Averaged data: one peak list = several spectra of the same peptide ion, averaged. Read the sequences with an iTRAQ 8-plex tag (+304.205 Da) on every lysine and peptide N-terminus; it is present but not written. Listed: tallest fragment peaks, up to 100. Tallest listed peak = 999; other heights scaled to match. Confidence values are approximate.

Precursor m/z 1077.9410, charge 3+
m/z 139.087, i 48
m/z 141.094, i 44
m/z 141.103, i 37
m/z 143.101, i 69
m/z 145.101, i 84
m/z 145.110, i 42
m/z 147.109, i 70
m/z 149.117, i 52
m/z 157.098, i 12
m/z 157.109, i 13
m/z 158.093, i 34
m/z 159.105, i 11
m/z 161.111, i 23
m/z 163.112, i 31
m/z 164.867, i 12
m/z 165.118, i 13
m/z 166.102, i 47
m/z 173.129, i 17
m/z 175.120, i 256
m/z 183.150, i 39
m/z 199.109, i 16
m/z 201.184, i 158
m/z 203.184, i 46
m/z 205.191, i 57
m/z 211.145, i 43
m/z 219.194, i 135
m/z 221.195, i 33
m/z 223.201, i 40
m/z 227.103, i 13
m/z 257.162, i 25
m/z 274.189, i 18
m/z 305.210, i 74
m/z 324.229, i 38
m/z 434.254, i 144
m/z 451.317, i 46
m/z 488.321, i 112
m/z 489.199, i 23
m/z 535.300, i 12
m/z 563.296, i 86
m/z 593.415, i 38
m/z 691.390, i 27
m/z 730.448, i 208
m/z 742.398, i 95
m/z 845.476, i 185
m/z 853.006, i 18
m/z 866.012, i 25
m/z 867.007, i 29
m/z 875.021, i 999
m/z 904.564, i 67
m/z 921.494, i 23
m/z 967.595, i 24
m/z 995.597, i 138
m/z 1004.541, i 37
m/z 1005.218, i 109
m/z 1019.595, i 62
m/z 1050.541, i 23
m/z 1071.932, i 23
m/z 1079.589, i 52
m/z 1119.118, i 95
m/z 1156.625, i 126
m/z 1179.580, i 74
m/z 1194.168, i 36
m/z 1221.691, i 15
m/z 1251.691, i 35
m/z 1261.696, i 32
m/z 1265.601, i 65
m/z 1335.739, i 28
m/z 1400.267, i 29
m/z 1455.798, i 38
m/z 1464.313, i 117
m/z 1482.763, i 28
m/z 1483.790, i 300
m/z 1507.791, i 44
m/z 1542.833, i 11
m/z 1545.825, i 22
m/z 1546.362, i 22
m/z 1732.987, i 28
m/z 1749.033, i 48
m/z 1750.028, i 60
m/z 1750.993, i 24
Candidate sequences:
  EEKPEFDPILLRPVDDLELTVR, probability 0.99
Formula: C132[13C]14H239N35[15N]2O44 | Calculated monoisotopic mass: 3230.8012 Da | Matched intensity: 62% | Taxon: Escherichia coli | Residues the ladder does not order: P4-E5, F6-D7, P8-R12, P13-D15, L17-E18, L19-T20
Peak identities:
y1-H2O	157.109
y1-NH3	158.093
y1	175.120
int PI-CO	183.150
int PE-CO	199.109
int PI	211.145
int PE	227.103
y2-NH3	257.162
y2	274.189
tag ion	305.210
int PIL	324.229
b1	434.254
y4	488.321
int PEFD	489.199
a2	535.300
b2	563.296
int PILLR	593.415
y6	730.448
b7++	742.398
y7	845.476
y15-H2O++	866.012
y15++	875.021
a3	967.595
b3	995.597
prec-H2O+++	1071.932
y19++	1119.118
y10	1156.625
b15++	1194.168
b5	1221.691
b16++	1251.691
a7	1455.798
b7	1483.790
y15	1749.033
y15 iso1	1750.028

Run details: Species: Escherichia coli. For these spectra the fragmentation method was HCD.